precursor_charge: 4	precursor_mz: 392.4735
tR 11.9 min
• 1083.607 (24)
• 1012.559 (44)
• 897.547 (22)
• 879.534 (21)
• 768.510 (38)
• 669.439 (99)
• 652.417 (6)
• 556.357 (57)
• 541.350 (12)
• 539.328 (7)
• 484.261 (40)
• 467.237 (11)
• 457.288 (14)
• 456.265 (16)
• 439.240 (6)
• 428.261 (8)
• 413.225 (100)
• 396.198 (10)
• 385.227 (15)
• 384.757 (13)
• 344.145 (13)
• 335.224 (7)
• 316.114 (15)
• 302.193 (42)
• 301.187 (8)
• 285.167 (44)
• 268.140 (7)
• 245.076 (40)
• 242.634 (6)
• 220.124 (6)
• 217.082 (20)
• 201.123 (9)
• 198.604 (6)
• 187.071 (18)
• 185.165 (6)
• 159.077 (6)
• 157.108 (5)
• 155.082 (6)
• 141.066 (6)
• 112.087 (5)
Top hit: RQQAADEVIVRGPK
Probability: 0.99
Theoretical neutral mass: 1565.8638 Da | Intensity explained: 83% | Source protein: K Homology domain-containing protein (SMACR_06322, A0A8S9A2Y0) | Residues: 832-845 | Organism: Sordaria macrospora | Measured neutral mass: 1565.865 Da
Interpreted peaks: imm. R-NH3 at 112.087, internal GP at 155.082, internal AD-CO at 159.077, internal AD at 187.071, b3-NH3^2 at 198.604, internal DE-CO at 217.082, b4^2 at 242.634, internal DE at 245.076, b2-NH3 at 268.140, b2 at 285.167, y3 at 301.187, internal ADE at 316.114, y6^2 at 335.224, internal DEV at 344.145, y7^2 at 384.757, a3 at 385.227, b3-NH3 at 396.198, b3 at 413.225, a4 at 456.265, y4 at 457.288, b4-NH3 at 467.237, b4 at 484.261, y5-NH3 at 539.328, y5 at 556.357, y6-NH3 at 652.417, y6 at 669.439, y7 at 768.510, y8-H2O at 879.534, y8 at 897.547, y10 at 1083.607

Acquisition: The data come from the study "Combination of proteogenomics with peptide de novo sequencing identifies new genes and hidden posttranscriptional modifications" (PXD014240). The material is from Sordaria macrospora. The sample: strain: R19027 (wild type); genotype: wild type; genome: PRJNA391581; material: mycelium; time: 7 days; medium: BMM liquid medium; method: trypsin digestion, pH 8. Protease for the digest: trypsin.